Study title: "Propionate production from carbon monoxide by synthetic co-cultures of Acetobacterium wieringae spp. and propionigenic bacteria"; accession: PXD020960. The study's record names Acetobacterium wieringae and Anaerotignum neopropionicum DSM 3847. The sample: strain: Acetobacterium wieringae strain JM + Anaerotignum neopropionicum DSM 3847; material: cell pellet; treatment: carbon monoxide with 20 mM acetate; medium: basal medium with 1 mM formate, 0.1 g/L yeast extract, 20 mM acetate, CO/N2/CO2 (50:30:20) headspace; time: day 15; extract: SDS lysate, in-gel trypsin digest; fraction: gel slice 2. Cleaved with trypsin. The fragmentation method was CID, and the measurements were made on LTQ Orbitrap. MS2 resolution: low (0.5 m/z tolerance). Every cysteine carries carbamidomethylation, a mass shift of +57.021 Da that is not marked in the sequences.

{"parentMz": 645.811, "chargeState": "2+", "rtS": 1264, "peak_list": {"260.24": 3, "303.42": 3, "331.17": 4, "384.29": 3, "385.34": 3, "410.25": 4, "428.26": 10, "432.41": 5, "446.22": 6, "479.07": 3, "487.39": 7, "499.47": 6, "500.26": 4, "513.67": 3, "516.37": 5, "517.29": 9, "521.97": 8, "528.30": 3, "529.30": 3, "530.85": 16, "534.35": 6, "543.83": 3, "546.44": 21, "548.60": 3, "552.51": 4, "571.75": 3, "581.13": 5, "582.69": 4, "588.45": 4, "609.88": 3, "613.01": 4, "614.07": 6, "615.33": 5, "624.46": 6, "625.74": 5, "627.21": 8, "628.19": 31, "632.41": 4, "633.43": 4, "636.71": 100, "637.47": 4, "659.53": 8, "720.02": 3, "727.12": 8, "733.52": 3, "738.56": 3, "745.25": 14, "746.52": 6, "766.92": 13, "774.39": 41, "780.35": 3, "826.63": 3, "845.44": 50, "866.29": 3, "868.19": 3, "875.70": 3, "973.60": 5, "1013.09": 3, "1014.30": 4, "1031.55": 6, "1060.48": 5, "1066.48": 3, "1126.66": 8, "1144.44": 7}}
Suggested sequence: DDSQADINTALK [secure, 99%]
Formula: C52H87N15O23 | Calculated mass: 1289.6099 Da | Explained intensity: 61% | Backbone bonds with an ion: 10 of 11 | Measured neutral mass: 1289.607 Da
Assigned peaks: {"260.24": "y2", "331.17": "y3", "428.26": "b4-H2O", "432.41": "y4", "446.22": "b4", "517.29": "b5", "528.30": "y5-H2O", "529.30": "y5-NH3", "530.85": "y10 2+", "546.44": "y5", "615.33": "b6-NH3", "632.41": "b6", "636.71": "p-H2O 2+", "659.53": "y6", "727.12": "b7-H2O", "745.25": "b7", "774.39": "y7", "845.44": "y8", "973.60": "y9", "1031.55": "b10", "1126.66": "b11-H2O", "1144.44": "b11"}